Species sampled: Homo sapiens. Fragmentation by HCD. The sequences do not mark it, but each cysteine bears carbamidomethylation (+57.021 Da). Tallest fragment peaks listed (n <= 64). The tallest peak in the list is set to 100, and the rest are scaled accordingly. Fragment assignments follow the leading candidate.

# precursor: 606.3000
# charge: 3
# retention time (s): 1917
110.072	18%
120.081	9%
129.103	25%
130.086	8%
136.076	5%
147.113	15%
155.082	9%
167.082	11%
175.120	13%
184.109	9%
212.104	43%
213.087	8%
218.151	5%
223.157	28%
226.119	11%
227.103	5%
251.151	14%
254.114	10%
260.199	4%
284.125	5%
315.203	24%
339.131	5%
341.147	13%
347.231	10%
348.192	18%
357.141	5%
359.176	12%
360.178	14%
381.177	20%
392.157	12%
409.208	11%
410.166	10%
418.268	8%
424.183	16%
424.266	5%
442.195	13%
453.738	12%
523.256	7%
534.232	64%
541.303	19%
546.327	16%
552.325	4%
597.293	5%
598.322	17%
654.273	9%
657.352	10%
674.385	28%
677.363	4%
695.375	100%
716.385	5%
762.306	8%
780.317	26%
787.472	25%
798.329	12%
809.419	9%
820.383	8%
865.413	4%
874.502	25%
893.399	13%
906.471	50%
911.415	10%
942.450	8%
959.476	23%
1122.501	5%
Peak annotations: 147.113 is y1 | 218.151 is y2 | 315.203 is y3 | 541.303 is y5 | 598.322 is y6 | 695.375 is y7 | 348.192 is y7^2 | 809.419 is y8 | 906.471 is y9 | 453.738 is y9^2 | 155.082 is b2 | 284.125 is b3 | 341.147 is b4 | 442.195 is b5 | 654.273 is b7 | 798.329 is b9 | 911.415 is b10 | 1122.501 is b12 | 129.103 is y1-H2O | 130.086 is y1-NH3 | 677.363 is y7-H2O | 424.183 is b5-H2O | 780.317 is b9-H2O | 893.399 is b10-H2O | 184.109 is int. PN-CO | 212.104 is int. PN | 213.087 is int. PD | 227.103 is int. PE | 357.141 is int. PDGS | 381.177 is int. PGPE
Best candidate: PGEGTPDGSLPNPGPEPAK (confidence 0.99)
Elemental formula: C78H121N21O29; Calculated mass: 1815.8639 Da; Precursor error: +7.8 ppm; Bond coverage: 14 of 18; Protein: Class A basic helix-loop-helix protein 15 (BHLHA15, Q7RTS1); Taxon: Homo sapiens